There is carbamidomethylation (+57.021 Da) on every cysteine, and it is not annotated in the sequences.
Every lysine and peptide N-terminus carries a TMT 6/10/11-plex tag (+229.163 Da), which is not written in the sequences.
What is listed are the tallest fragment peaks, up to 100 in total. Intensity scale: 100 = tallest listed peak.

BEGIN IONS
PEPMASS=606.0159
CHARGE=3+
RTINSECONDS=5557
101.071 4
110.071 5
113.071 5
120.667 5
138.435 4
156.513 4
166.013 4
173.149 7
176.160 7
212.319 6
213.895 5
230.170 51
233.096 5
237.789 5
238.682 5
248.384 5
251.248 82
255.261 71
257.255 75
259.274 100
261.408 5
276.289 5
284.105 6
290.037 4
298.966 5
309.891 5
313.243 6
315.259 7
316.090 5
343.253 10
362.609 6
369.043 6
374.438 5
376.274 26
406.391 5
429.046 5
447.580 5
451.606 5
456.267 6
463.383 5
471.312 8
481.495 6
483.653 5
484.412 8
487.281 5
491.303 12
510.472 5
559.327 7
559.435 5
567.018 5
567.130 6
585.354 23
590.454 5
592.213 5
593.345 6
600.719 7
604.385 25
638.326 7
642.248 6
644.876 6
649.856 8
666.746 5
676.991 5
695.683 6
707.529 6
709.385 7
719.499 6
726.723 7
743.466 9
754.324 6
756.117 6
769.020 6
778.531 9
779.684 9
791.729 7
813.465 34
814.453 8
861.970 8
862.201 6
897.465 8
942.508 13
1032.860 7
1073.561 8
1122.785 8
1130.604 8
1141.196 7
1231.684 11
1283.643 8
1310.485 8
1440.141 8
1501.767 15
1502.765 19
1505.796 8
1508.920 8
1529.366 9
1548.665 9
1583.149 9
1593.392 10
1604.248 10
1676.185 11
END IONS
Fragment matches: 376.274 = y1, 491.303 = y2, 604.385 = y3, 1231.684 = y8, 343.253 = b1, 471.312 = b2, 585.354 = b3, 813.465 = b5, 942.508 = b6, 743.466 = y4-NH3, 315.259 = a1, 101.071 = immonium Q, 230.170 = tag ion
Top candidate: LQNIDENRIDK, confident, 99%
Formula: C72[13C]8H136N20[15N]2O25
Calculated monoisotopic mass: 1815.0256 Da
Precursor error: +0.1 ppm
Share of listed intensity explained: 21%
Bond coverage: 8 of 10
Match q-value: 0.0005
Protein's organism: Mytilus galloprovincialis
Neutral mass: 1815.026 Da
Residues whose order the peaks leave open: I4-D5, N7-R8

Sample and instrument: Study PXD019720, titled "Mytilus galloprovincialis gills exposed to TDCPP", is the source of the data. Sample species: Mytilus galloprovincialis. Recorded for this sample: run type: fraction series; material: gills; mixed conditions: control, solvent control (acetone) and TDCPP 10 µg/L at 7 and 28 days; extract: high pH reversed-phase peptide fraction; fraction: fraction 4. Peptides were generated by digestion with trypsin. Analysis was carried out on LTQ Orbitrap Elite.